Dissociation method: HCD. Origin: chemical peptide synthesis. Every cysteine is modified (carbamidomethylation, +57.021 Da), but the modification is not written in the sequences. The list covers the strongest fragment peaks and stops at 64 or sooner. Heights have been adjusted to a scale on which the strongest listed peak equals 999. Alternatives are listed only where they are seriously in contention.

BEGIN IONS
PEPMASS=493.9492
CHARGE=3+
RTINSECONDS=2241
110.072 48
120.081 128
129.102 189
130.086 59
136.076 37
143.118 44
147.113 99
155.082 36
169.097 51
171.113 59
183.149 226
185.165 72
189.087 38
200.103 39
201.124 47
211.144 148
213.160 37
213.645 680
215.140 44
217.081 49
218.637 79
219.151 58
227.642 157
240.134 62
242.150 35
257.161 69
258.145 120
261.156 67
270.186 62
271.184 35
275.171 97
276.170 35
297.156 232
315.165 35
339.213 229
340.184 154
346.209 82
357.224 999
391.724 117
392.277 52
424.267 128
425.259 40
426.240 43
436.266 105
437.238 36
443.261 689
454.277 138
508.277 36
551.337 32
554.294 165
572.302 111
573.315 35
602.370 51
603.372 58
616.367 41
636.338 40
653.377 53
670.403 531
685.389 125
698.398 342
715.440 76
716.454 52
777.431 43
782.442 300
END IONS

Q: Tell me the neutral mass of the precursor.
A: By the relation M = (m/z − 1.00728) × 3, M is 1478.826 Da.

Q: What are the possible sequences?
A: RLSPPFPLEPAQK
Reliability: confident, 99%
Other contenders: none close

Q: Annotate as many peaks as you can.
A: b3 = 357.224; y4 = 443.261; a6 = 670.403; b6 = 698.398; y7 = 782.442; internal PAQ = 297.156; b3-H2O = 339.213; internal PL-CO = 183.149; y1-H2O = 129.102; y5-H2O = 554.294; b4(2+) = 227.642; internal PLE = 340.184; internal PL = 211.144; b4 = 454.277; F immonium = 120.081; y6 = 685.389; y2-NH3 = 258.145; y7(2+) = 391.724; y5 = 572.302; b4-H2O = 436.266; y1 = 147.113; y2 = 275.171; y3 = 346.209; b4-H2O(2+) = 218.637; y2-H2O = 257.161; y1-NH3 = 130.086; internal PA = 169.097; internal LS = 201.124; y4-NH3 = 426.240; internal PLEPAQ = 636.338; internal AQ = 200.103; internal PLEP = 437.238; internal PLEPA = 508.277; b5(2+) = 276.170

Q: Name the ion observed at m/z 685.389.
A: The peak at m/z 685.389 is the ion y6, which here means the last 6 residues (LEPAQK), charge 1+.